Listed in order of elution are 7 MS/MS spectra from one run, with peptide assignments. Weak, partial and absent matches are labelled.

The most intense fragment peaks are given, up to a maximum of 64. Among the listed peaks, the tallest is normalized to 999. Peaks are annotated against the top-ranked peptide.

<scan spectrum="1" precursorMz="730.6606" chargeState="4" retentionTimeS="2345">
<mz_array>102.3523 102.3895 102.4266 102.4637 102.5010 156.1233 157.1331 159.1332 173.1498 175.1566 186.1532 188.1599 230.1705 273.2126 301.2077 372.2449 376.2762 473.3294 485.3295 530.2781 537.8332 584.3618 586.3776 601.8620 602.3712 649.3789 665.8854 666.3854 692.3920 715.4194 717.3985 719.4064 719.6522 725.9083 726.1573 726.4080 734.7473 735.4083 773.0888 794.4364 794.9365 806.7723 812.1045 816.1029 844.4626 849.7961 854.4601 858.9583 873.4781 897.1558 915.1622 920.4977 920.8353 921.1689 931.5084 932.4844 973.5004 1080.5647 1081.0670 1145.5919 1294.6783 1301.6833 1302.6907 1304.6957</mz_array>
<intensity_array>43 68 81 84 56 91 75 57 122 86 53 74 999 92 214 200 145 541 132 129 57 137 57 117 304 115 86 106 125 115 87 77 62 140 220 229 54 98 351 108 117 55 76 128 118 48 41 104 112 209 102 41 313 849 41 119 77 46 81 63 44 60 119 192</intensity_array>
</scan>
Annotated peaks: whole tag at 230.1705, a1 at 273.2126, b1 at 301.2077, b2 at 372.2449, y1 at 376.2762, y2 at 473.3294, b3 at 485.3295, y5++ at 537.8332, y3-H2O at 584.3618, b4 at 586.3776, y6++ at 601.8620, y3 at 602.3712, y10+++ at 649.3789, b8++ at 665.8854, y7++ at 666.3854, y11+++ at 692.3920, b5 at 715.4194, y4 at 717.3985, precursor-H2O++++ at 725.9083, precursor-NH3++++ at 726.1573, precursor-NH3++++ isotope at 726.4080, b13+++ at 734.7473, y12+++ at 735.4083, b14+++ at 773.0888, b10++ at 794.4364, y9++ at 794.9365, y14+++ at 812.1045, b15+++ at 816.1029, b6 at 844.4626, y15+++ at 849.7961, b11++ at 858.9583, y16+++ at 873.4781, b7 at 973.5004
Interpretation: (+229.16)-AALTEEEK(+229.16)QEEQK(+229.16)DEPK(+229.16) picked at isotope +1 [secure, 99%]
Organism: Oreochromis niloticus; Measured neutral mass: 2918.613 Da (M+1 peak); Order taken from the database: Q9-E10

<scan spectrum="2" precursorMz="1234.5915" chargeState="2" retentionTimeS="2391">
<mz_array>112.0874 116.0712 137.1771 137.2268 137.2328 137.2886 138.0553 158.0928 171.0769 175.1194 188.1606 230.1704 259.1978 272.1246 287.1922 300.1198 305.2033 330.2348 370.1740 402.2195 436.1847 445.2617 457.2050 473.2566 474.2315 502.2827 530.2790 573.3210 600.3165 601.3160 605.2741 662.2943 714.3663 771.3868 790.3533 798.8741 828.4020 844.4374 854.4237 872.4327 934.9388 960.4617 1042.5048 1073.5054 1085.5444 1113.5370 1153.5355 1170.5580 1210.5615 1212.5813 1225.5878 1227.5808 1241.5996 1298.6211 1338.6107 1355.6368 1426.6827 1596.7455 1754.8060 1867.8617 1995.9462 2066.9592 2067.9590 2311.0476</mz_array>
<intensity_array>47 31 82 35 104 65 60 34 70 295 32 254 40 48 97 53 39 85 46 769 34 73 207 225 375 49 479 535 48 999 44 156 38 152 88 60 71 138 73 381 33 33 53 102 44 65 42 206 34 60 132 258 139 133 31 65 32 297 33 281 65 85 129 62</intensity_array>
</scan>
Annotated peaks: imm. R-NH3 at 112.0874, y1-NH3 at 158.0928, internal P(+15.99)G at 171.0769, y1 at 175.1194, whole tag at 230.1704, a1 at 259.1978, internal P(+15.99)GT at 272.1246, b1 at 287.1922, internal P(+15.99)GE at 300.1198, internal P(+15.99)GAQ at 370.1740, b2 at 402.2195, a3 at 445.2617, y4-NH3 at 457.2050, b3 at 473.2566, y4 at 474.2315, a4 at 502.2827, b4 at 530.2790, a5 at 573.3210, b5 at 601.3160, y5 at 605.2741, y6 at 662.2943, b6 at 714.3663, b7 at 771.3868, y7 at 790.3533, y16++ at 798.8741, a8 at 844.4374, b8-H2O at 854.4237, b8 at 872.4327, y9 at 960.4617, b10 at 1042.5048, y10 at 1073.5054, a11 at 1085.5444, b11 at 1113.5370, y11-NH3 at 1153.5355, y11 at 1170.5580, y12-NH3 at 1210.5615, precursor-H2O++ at 1225.5878, y12 at 1227.5808, b12 at 1241.5996, b13 at 1298.6211, y13-NH3 at 1338.6107, y13 at 1355.6368, y14 at 1426.6827, y16 at 1596.7455, y18 at 1754.8060, y19 at 1867.8617, y22 at 2066.9592, y22 isotope at 2067.9590
Interpretation: (+229.16)-GDAGAP(+15.99)GTP(+15.99)GAQGPP(+15.99)GLQGMP(+15.99)GER [favoured, 75%]
Measured neutral mass: 2467.168 Da

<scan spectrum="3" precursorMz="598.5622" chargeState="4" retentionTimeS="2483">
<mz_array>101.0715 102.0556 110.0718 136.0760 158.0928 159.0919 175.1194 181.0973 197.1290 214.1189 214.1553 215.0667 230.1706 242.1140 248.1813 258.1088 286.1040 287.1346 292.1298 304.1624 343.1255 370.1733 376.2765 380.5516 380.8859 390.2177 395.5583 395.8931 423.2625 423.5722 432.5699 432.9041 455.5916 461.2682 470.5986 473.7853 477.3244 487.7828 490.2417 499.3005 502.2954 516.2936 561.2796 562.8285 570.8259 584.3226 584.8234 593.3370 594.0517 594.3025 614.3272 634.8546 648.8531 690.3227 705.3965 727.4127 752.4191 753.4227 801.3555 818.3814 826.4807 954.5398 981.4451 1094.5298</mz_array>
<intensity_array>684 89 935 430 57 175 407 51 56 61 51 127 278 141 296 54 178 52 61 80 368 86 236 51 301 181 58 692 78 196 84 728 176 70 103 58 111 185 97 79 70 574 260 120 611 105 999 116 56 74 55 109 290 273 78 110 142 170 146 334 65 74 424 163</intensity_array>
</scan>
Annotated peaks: imm. Q at 101.0715, imm. E at 102.0556, imm. H at 110.0718, imm. Y at 136.0760, y1-NH3 at 158.0928, imm. W at 159.0919, y1 at 175.1194, whole tag at 230.1706, internal QE at 258.1088, y2-NH3 at 287.1346, internal YQ at 292.1298, y2 at 304.1624, b6+++ at 390.2177, b3++ at 423.2625, b7+++ at 432.9041, b8+++ at 470.5986, b4++ at 487.7828, y3 at 490.2417, b5++ at 516.2936, y4 at 561.2796, b6++ at 584.8234, precursor-NH3++++ at 594.0517, precursor-NH3++++ isotope at 594.3025, b7++ at 648.8531, y5 at 690.3227, b8++ at 705.3965, y6-NH3 at 801.3555, y6 at 818.3814, y7 at 981.4451, y8 at 1094.5298
Interpretation: (+229.16)-EK(+229.16)EEGHQLYQEAWER picked at isotope +1 [secure, 99%]
Organism: Oreochromis niloticus; Measured neutral mass: 2390.220 Da (M+1 peak); Order taken from the database: E1-E3

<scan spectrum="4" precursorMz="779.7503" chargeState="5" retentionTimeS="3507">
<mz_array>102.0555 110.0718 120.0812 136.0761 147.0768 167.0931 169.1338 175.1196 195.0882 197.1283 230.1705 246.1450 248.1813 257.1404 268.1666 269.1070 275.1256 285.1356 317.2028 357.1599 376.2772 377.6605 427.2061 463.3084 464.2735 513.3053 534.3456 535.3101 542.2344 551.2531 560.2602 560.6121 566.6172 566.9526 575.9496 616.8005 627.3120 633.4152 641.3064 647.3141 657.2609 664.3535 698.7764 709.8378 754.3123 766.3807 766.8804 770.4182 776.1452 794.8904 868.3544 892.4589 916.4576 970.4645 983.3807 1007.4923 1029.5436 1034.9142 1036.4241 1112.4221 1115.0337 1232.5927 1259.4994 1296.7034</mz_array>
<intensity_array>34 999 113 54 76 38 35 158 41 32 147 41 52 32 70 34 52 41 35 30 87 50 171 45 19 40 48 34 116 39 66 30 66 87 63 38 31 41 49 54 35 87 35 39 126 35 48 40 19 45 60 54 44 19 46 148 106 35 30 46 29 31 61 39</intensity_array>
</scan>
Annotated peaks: imm. E at 102.0555, imm. H at 110.0718, imm. F at 120.0812, internal GH-CO at 167.0931, y1 at 175.1196, internal GH at 195.0882, whole tag at 230.1705, internal FH-CO at 257.1404, internal HM at 269.1070, internal HH at 275.1256, internal FH at 285.1356, b1 at 317.2028, y6++ at 377.6605, y3 at 427.2061, b2 at 464.2735, b3 at 535.3101, y4 at 542.2344, b13+++ at 575.9496, b9++ at 641.3064, b15+++ at 647.3141, y5 at 657.2609, b4 at 664.3535, y11++ at 698.7764, b10++ at 709.8378, y6 at 754.3123, b11++ at 766.3807, b11++ isotope at 766.8804, b12++ at 794.8904, y7 at 868.3544, b6 at 892.4589, b15++ at 970.4645, y8 at 983.3807, b7 at 1007.4923, y17++ at 1034.9142, y9 at 1112.4221, b18++ at 1115.0337, y10 at 1259.4994
Interpretation: (+229.16)-SFAELDDHHHLGHVDAAFHMHFEDNPDDHDR picked at isotope +2 [secure, 99%]
Organism: Oreochromis niloticus; Measured neutral mass: 3893.715 Da (M+2 peak); Order taken from the database: L5-D6, A16-F18, H19-M20, H29-D30

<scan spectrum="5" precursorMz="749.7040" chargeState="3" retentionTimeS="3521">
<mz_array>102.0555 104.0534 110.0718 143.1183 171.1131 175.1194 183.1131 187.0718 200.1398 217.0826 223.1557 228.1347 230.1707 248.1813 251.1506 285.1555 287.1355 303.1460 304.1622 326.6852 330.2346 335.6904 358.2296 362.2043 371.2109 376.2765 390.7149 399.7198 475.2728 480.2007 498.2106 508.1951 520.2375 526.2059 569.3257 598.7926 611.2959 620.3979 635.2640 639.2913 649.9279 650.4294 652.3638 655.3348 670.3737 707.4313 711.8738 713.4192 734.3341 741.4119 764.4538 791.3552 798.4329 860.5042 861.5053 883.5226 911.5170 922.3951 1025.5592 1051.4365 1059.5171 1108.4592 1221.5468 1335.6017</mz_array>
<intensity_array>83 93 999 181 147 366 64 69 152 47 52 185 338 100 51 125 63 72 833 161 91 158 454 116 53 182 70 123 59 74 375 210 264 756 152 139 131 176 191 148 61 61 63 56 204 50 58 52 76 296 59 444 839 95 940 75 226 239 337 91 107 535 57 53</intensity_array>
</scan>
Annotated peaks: imm. E at 102.0555, imm. M at 104.0534, internal GL-CO at 143.1183, internal GL at 171.1131, y1 at 175.1194, internal GE at 187.0718, internal LN-CO at 200.1398, internal DT at 217.0826, internal LN at 228.1347, whole tag at 230.1707, internal GLN at 285.1555, y2-NH3 at 287.1355, y2 at 304.1622, a1 at 330.2346, b1 at 358.2296, y4 at 520.2375, b3 at 569.3257, y5 at 635.2640, b4-H2O at 652.3638, b4 at 670.3737, a5 at 713.4192, y6 at 734.3341, b5 at 741.4119, y7 at 791.3552, b6 at 798.4329, a7 at 883.5226, b7 at 911.5170, y8 at 922.3951, b8 at 1025.5592, y9 at 1051.4365, y10 at 1108.4592, y11 at 1221.5468
Interpretation: (+229.16)-QPNTAGLNIGEMGVDTDER picked at isotope +1 [secure, 99%]
Organism: Oreochromis niloticus; Measured neutral mass: 2246.090 Da (M+1 peak); Order taken from the database: P2-N3, T16-D17

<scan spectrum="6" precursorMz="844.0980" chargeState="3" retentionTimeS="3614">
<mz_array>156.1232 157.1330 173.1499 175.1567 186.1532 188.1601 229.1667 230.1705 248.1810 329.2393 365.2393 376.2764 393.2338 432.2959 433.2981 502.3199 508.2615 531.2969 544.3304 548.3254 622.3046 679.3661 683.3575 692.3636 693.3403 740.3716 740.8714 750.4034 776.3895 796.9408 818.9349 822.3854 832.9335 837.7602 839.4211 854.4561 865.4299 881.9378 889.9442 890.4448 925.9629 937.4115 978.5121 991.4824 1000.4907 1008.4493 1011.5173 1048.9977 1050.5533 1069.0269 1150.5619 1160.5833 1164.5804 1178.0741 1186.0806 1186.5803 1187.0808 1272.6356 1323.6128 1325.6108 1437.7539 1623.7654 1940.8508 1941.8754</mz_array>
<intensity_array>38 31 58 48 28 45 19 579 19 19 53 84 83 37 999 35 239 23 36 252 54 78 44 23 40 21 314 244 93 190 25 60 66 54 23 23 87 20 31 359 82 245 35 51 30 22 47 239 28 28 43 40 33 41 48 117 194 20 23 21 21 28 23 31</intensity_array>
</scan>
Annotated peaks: whole tag at 230.1705, a1 at 365.2393, y1 at 376.2764, b1 at 393.2338, y2 at 433.2981, b2 at 508.2615, y3-NH3 at 531.2969, internal DAK(+229.16) at 544.3304, y3 at 548.3254, b3 at 622.3046, y4 at 679.3661, b8++ at 683.3575, b4 at 693.3403, b9++ at 740.8714, y5 at 750.4034, b10++ at 776.3895, y11++ at 796.9408, b5 at 822.3854, b11++ at 832.9335, precursor-H2O+++ at 837.7602, y12++ at 854.4561, y6 at 865.4299, b12-NH3++ at 881.9378, b12++ at 890.4448, b13++ at 925.9629, b6 at 937.4115, y7 at 978.5121, b14++ at 991.4824, b7 at 1008.4493, y15++ at 1011.5173, b15++ at 1048.9977, y16++ at 1069.0269, y9 at 1164.5804
Interpretation: (+229.16)-YDNAEDAK(+229.16)DALDAMN(+0.98)GK(+229.16) picked at isotope +1 [probable, 90%]
Organism: Oreochromis niloticus; Measured neutral mass: 2529.272 Da (M+1 peak); Order taken from the database: none

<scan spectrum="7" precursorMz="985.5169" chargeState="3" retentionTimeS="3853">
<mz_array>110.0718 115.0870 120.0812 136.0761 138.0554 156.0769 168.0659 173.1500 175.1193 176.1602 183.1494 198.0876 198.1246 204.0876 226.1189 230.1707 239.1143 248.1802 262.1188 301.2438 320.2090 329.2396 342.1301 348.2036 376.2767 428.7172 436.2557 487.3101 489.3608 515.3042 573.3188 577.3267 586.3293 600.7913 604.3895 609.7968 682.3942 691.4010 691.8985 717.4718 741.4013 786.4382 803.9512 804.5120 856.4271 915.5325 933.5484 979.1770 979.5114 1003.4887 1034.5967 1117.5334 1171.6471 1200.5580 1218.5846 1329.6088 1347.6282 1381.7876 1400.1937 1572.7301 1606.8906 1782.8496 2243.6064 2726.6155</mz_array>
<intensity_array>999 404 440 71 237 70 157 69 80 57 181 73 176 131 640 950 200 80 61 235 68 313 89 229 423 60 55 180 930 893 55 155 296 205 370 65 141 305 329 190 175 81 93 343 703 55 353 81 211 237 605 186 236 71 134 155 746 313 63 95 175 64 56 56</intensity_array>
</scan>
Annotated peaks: imm. H at 110.0718, imm. F at 120.0812, internal PQ-CO at 198.1246, internal PQ at 226.1189, whole tag at 230.1707, internal HT at 239.1143, internal FN at 262.1188, a1 at 301.2438, b1 at 329.2396, internal PED at 342.1301, internal PLH at 348.2036, y1 at 376.2767, internal PQPL at 436.2557, a3 at 487.3101, y2 at 489.3608, b3 at 515.3042, internal PQPLH at 573.3188, y8-H2O++ at 577.3267, y8++ at 586.3293, y3 at 604.3895, y10-H2O++ at 682.3942, y10++ at 691.4010, y10++ isotope at 691.8985, y4 at 717.4718, b5 at 741.4013, y12++ at 803.9512, y5 at 804.5120, b6 at 856.4271, y6-H2O at 915.5325, y6 at 933.5484, precursor-H2O+++ at 979.1770, precursor-NH3+++ at 979.5114, b7 at 1003.4887, y7 at 1034.5967, b8 at 1117.5334, y8 at 1171.6471, b9-H2O at 1200.5580, b9 at 1218.5846, b10-H2O at 1329.6088, b10 at 1347.6282, y10 at 1381.7876, b12 at 1572.7301, y12 at 1606.8906
Interpretation: (+229.16)-VGEPEDFNTEPQPLHTESIDLK(+229.16) picked at isotope +1 [secure, 99%]
Organism: Oreochromis niloticus; Measured neutral mass: 2953.529 Da (M+1 peak); Order taken from the database: G2-E3, P4-E5, P11-Q12, P13-L14

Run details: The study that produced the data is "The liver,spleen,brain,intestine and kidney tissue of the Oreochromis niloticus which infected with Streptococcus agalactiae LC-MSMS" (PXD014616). Organism: Oreochromis niloticus niloticus. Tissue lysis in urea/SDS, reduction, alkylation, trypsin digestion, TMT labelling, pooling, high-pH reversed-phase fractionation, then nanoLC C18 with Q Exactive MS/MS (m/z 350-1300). Sample conditions: fraction: 5. The sample was digested using trypsin. MS/MS on Q Exactive, fragmentation by HCD.